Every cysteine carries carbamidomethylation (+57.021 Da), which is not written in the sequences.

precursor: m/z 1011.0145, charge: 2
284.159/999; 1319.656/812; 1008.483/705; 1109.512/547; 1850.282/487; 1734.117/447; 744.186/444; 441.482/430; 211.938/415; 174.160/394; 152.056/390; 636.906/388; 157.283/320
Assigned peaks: b(3)-H2O at 284.159, y(8) at 1008.483, y(9) at 1109.512, y(11) at 1319.656
Leading candidate: STLVATEPITPSFECLQK, 0.60

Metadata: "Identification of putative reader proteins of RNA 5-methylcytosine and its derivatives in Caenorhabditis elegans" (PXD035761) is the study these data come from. Sample origin: Caenorhabditis elegans. The enzyme used for digestion was trypsin. The data come from Q Exactive. Charge deconvolution was applied to those fragments whose charge was readable.